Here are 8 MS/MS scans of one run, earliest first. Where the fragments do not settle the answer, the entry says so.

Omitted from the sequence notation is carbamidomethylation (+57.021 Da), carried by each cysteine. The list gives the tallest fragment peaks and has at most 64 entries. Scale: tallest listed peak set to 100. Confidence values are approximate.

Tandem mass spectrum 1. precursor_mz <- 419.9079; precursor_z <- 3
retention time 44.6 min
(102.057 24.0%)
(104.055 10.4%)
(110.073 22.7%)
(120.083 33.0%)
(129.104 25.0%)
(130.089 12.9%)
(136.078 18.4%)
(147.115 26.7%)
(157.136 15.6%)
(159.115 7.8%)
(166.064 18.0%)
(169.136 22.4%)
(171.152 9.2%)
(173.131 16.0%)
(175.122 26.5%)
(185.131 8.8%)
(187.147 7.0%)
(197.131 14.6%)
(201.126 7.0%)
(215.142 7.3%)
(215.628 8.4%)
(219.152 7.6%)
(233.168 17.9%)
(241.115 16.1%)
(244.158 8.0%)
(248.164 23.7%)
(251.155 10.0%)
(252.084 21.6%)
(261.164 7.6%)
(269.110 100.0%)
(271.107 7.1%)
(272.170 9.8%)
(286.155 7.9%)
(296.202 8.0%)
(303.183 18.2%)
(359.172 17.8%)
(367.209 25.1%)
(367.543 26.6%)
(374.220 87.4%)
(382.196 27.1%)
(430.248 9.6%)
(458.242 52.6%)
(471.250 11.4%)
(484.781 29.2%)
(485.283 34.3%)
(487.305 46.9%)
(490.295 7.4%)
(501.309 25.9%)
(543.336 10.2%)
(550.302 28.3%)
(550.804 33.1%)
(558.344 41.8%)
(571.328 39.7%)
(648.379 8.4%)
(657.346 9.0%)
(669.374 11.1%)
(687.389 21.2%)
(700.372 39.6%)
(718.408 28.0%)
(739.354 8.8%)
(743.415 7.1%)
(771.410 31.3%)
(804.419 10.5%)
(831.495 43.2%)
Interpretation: SRDVLEALAQR
Probability: 99%
Competing matches: none
Modified residues: none
Identified fragments:
m/z 175.122: y1+
m/z 303.183: y2+
m/z 374.220: y3+
m/z 487.305: y4+
m/z 244.158: y4++
m/z 558.344: y5+
m/z 687.389: y6+
m/z 359.172: b3+
m/z 458.242: b4+
m/z 571.328: b5+
m/z 700.372: b6+
m/z 771.410: b7+
m/z 286.155: y2-NH3+
m/z 669.374: y6-H2O+
m/z 430.248: a4+
m/z 543.336: a5+
m/z 743.415: a7+
m/z 102.057: imm. E

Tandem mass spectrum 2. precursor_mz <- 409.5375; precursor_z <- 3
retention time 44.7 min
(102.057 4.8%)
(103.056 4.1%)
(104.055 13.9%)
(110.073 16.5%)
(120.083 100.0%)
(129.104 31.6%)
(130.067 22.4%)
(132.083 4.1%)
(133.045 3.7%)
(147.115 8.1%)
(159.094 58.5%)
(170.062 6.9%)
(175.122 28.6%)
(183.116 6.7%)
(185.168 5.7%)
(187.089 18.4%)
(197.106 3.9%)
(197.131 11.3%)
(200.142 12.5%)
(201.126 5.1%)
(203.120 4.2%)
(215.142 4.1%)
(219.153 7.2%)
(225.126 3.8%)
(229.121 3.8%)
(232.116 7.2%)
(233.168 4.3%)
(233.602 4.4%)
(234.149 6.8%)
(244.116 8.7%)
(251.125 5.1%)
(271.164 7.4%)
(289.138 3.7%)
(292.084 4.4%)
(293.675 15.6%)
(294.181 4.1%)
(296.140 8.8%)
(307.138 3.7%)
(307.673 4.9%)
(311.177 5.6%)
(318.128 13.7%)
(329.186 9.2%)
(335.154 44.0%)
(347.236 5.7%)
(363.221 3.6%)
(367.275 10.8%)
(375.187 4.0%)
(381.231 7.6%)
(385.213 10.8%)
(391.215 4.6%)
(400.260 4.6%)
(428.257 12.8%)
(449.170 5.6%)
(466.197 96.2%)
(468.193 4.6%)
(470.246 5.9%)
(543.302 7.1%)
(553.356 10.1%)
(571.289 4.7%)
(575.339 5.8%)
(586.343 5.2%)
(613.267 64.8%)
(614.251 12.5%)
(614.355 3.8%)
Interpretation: AKEVWFMCR
Probability: 99%
Competing matches: none
Modified residues: only the fixed ones
Identified fragments:
m/z 175.122: y1+
m/z 335.154: y2+
m/z 466.197: y3+
m/z 233.602: y3++
m/z 613.267: y4+
m/z 307.138: y4++
m/z 200.142: b2+
m/z 329.186: b3+
m/z 428.257: b4+
m/z 307.673: b5++
m/z 318.128: y2-NH3+
m/z 449.170: y3-NH3+
m/z 183.116: b2-NH3+
m/z 311.177: b3-H2O+
m/z 400.260: a4+
m/z 201.126: internal EV-CO
m/z 229.121: internal EV
m/z 292.084: internal MC
m/z 543.302: internal KEVW
m/z 102.057: imm. E
m/z 104.055: imm. M
m/z 120.083: imm. F
m/z 133.045: imm. C(cam)
m/z 159.094: imm. W

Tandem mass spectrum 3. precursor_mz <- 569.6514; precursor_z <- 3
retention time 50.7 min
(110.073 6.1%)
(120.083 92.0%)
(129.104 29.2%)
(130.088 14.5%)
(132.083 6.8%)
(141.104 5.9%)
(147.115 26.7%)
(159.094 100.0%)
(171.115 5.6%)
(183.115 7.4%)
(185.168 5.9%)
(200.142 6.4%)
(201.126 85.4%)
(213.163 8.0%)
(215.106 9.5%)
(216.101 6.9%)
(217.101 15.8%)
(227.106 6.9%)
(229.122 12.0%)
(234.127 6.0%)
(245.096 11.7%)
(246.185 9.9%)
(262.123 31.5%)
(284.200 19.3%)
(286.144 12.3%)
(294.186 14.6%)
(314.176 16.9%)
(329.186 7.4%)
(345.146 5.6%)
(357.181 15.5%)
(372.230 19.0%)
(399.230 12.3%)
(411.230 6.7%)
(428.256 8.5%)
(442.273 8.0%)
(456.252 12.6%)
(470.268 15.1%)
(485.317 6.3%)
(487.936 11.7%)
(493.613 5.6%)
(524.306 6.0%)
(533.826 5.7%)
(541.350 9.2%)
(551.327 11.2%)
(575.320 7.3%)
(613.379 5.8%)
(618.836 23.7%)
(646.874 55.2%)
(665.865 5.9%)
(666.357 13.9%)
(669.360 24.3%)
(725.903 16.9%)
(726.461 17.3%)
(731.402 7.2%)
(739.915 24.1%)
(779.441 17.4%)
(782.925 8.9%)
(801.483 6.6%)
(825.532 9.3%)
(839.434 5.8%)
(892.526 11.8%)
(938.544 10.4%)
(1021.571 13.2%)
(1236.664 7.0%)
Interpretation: DIWPEKHEIEALVK
Probability: 99%
Competing matches: none
Modified residues: none
Identified fragments:
m/z 147.115: y1+
m/z 246.185: y2+
m/z 801.483: y7+
m/z 938.544: y8+
m/z 533.826: y9++
m/z 646.874: y11++
m/z 739.915: y12++
m/z 493.613: y12+++
m/z 229.122: b2+
m/z 129.104: y1-H2O+
m/z 130.088: y1-NH3+
m/z 731.402: y12-NH3++
m/z 201.126: a2+
m/z 284.200: internal ALV
m/z 110.073: imm. H
m/z 159.094: imm. W
Another precursor seems to contribute: VDVVLQLPAGK [z=2] - b2+ 215.106, b3+ 314.176, y4+ 372.230, y5+ 485.317, y6+ 613.379, y7+ 726.461, y8+ 825.532

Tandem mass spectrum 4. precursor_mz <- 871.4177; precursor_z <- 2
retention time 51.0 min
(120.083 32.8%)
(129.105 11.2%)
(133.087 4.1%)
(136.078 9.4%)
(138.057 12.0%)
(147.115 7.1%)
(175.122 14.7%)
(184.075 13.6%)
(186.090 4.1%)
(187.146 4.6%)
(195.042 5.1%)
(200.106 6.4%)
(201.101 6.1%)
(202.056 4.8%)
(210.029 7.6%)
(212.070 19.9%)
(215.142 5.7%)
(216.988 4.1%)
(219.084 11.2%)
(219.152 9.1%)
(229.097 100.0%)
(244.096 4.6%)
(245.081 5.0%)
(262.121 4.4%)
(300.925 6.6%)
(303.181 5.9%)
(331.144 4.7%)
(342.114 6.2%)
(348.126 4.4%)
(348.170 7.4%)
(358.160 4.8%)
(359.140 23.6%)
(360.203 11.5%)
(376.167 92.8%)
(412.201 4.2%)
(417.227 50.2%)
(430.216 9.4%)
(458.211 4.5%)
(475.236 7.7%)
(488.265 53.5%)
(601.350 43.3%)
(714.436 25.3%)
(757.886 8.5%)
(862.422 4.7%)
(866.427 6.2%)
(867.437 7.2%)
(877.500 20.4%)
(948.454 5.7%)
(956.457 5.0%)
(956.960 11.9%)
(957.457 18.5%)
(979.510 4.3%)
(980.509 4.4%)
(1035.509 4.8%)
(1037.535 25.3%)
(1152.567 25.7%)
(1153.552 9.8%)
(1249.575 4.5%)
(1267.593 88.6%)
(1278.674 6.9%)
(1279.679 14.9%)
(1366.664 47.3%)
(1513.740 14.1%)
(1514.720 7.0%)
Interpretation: NNFVDDCYLLAGGQR
Probability: 99%
Competing matches: none
Modified residues: only the fixed ones
Identified fragments:
m/z 175.122: y1+
m/z 303.181: y2+
m/z 360.203: y3+
m/z 417.227: y4+
m/z 488.265: y5+
m/z 601.350: y6+
m/z 714.436: y7+
m/z 877.500: y8+
m/z 1037.535: y9+
m/z 1152.567: y10+
m/z 1267.593: y11+
m/z 1366.664: y12+
m/z 1513.740: y13+
m/z 229.097: b2+
m/z 376.167: b3+
m/z 475.236: b4+
m/z 1249.575: y11-H2O+
m/z 212.070: b2-NH3+
m/z 358.160: b3-H2O+
m/z 359.140: b3-NH3+
m/z 458.211: b4-NH3+
m/z 201.101: a2+
m/z 348.170: a3+
m/z 186.090: internal GQ
m/z 262.121: internal NF
m/z 120.083: imm. F
m/z 136.078: imm. Y

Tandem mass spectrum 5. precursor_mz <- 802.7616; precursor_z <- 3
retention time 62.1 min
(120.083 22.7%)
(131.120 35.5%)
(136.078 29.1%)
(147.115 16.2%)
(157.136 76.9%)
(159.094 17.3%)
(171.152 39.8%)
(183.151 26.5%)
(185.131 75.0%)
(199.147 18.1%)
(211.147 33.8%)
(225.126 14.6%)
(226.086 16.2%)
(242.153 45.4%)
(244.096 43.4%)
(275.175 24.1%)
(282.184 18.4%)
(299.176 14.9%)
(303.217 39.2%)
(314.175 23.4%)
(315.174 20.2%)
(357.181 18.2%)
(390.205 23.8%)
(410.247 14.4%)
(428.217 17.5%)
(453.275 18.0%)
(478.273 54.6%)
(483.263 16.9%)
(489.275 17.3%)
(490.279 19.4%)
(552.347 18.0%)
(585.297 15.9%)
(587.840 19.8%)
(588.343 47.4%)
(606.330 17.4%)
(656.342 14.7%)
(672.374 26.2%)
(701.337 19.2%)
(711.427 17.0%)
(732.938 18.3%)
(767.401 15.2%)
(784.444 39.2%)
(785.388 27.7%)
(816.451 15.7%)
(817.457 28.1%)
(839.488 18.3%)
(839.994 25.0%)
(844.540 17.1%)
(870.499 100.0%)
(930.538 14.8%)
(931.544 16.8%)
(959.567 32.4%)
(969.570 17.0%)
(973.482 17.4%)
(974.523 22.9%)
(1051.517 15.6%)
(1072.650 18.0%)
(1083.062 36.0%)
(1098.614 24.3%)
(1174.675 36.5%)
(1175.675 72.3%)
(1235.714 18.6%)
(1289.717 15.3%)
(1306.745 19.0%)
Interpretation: LQGCGADLGEVAYIDLSLLDKR
Probability: 90%
Competing matches: none
Modified residues: only the fixed ones
Identified fragments:
m/z 303.217: y2+
m/z 844.540: y7+
m/z 959.567: y8+
m/z 1072.650: y9+
m/z 1235.714: y10+
m/z 1306.745: y11+
m/z 974.523: y18++
m/z 1083.062: y20++
m/z 242.153: b2+
m/z 299.176: b3+
m/z 1289.717: y11-NH3+
m/z 225.126: b2-NH3+
m/z 136.078: imm. Y
Another precursor seems to contribute: IAPLLEVPLGTPVMR [z=2] - b2+ 185.131, b3+ 282.184, y8+ 870.499, y9+ 969.570, y10+ 1098.614

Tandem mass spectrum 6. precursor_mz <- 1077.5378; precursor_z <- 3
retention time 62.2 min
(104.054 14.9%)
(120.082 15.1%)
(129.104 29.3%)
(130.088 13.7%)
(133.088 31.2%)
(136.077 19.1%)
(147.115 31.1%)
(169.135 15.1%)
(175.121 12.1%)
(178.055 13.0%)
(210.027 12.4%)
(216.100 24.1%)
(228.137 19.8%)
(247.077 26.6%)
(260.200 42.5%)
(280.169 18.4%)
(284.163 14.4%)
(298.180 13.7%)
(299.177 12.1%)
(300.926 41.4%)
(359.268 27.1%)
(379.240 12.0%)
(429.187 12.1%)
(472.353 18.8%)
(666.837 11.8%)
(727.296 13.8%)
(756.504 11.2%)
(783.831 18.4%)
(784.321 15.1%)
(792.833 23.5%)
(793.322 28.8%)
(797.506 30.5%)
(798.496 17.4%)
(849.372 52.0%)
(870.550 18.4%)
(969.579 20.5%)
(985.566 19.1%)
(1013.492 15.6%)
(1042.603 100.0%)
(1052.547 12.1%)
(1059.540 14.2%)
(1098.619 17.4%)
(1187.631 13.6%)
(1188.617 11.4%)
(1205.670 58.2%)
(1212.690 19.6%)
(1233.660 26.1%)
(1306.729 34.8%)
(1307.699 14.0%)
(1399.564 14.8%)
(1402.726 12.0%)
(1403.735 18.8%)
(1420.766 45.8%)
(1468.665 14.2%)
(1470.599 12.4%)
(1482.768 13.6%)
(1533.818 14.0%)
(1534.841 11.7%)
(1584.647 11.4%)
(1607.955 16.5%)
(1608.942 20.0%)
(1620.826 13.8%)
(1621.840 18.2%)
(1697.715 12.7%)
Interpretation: MDMSLTM(ox)CHLYANLLNTYGDNGNLLVLK
Probability: 65%
Competing matches: MDM(ox)SLTMCHLYANLLNTYGDNGNLLVLK (prob. 35%)
The site of the modification is ambiguous.
Identified fragments for the first candidate:
m/z 147.115: y1+
m/z 260.200: y2+
m/z 359.268: y3+
m/z 472.353: y4+
m/z 756.504: y7+
m/z 870.550: y8+
m/z 985.566: y9+
m/z 1042.603: y10+
m/z 1205.670: y11+
m/z 1306.729: y12+
m/z 1420.766: y13+
m/z 1533.818: y14+
m/z 247.077: b2+
m/z 1399.564: b11+
m/z 1470.599: b12+
m/z 1584.647: b13+
m/z 792.833: b13++
m/z 1697.715: b14+
m/z 849.372: b14++
m/z 129.104: y1-H2O+
m/z 130.088: y1-NH3+
m/z 1187.631: y11-H2O+
m/z 1188.617: y11-NH3+
m/z 1402.726: y13-H2O+
m/z 1403.735: y13-NH3+
m/z 783.831: b13-H2O++
m/z 784.321: b13-NH3++
m/z 216.100: internal NT
m/z 228.137: internal NL
m/z 299.177: internal ANL
m/z 104.054: imm. M
m/z 136.077: imm. Y

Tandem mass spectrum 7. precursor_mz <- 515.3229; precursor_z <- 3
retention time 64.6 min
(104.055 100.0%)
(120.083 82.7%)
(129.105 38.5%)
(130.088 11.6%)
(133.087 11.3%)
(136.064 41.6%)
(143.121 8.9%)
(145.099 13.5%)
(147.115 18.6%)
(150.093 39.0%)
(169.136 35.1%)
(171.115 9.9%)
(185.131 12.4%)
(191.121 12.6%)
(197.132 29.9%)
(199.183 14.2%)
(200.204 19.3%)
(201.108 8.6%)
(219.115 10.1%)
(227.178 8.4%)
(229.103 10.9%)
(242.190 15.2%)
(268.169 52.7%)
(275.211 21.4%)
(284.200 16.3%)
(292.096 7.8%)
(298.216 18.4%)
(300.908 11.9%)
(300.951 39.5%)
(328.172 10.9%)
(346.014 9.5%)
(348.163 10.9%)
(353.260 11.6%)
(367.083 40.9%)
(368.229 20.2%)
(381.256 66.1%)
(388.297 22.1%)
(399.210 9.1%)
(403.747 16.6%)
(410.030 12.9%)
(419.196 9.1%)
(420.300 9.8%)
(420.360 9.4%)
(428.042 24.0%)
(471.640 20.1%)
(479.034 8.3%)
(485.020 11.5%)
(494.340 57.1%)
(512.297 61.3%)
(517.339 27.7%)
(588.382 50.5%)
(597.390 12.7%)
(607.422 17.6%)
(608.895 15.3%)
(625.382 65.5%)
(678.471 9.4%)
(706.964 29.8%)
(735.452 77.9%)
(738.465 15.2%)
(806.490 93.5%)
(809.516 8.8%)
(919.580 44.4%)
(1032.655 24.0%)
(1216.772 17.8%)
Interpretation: MPVALIIAFAELKK
Probability: 99%
Competing matches: none
Modified residues: none
Identified fragments:
m/z 147.115: y1+
m/z 275.211: y2+
m/z 388.297: y3+
m/z 517.339: y4+
m/z 588.382: y5+
m/z 735.452: y6+
m/z 368.229: y6++
m/z 806.490: y7+
m/z 403.747: y7++
m/z 919.580: y8+
m/z 1032.655: y9+
m/z 1216.772: y11+
m/z 608.895: y11++
m/z 706.964: y13++
m/z 471.640: y13+++
m/z 229.103: b2+
m/z 328.172: b3+
m/z 399.210: b4+
m/z 512.297: b5+
m/z 625.382: b6+
m/z 738.465: b7+
m/z 809.516: b8+
m/z 129.105: y1-H2O+
m/z 130.088: y1-NH3+
m/z 201.108: a2+
m/z 597.390: a6+
m/z 143.121: internal VA-CO
m/z 169.136: internal PV-CO
m/z 171.115: internal VA
m/z 185.131: internal AL
m/z 191.121: internal AF-CO
m/z 197.132: internal PV
m/z 199.183: internal LI-CO
m/z 219.115: internal AF
m/z 227.178: internal LI
m/z 242.190: internal LK
m/z 268.169: internal PVA
m/z 284.200: internal VAL
m/z 298.216: internal ALI
m/z 348.163: internal FAE
m/z 381.256: internal PVAL
m/z 419.196: internal AFAE
m/z 494.340: internal PVALI
m/z 607.422: internal PVALII
m/z 104.055: imm. M
m/z 120.083: imm. F

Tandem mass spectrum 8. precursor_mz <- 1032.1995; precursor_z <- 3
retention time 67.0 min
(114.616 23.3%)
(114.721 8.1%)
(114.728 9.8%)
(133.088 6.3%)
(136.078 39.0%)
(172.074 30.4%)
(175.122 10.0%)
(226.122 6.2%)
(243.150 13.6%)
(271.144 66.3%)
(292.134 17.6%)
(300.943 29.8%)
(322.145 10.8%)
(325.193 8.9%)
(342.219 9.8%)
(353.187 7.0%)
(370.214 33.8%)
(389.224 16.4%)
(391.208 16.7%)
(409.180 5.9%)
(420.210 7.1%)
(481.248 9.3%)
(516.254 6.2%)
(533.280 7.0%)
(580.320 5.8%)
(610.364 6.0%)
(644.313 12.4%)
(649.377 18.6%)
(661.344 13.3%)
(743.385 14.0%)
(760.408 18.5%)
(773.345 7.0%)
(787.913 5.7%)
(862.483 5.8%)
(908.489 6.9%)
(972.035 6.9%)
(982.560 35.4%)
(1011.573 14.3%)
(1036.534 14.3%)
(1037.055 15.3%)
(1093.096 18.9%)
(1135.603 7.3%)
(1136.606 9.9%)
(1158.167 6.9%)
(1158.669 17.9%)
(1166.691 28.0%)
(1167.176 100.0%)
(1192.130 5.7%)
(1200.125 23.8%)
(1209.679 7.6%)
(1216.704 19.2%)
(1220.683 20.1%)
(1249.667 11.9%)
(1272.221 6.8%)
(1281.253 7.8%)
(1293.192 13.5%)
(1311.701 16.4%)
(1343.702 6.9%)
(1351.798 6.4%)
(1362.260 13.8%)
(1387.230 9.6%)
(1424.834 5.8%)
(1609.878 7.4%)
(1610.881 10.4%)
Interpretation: TGYSTSVDVLEQLQSEHPIIDLVMTYR
Probability: 90%
Competing matches: none
Modified residues: none
Identified fragments:
m/z 175.122: y1+
m/z 1220.683: y10+
m/z 972.035: y16++
m/z 1036.534: y17++
m/z 1093.096: y18++
m/z 1200.125: y20++
m/z 1249.667: y21++
m/z 1293.192: y22++
m/z 1343.702: y23++
m/z 1387.230: y24++
m/z 322.145: b3+
m/z 409.180: b4+
m/z 136.078: imm. Y

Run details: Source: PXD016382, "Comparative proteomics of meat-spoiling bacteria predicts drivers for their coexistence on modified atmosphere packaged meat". Experimental condition: material: bacterial cells; medium: meat simulation medium; time: exponential growth phase. Proteolysis was carried out with trypsin. Measured on Q Exactive HF-X (HCD).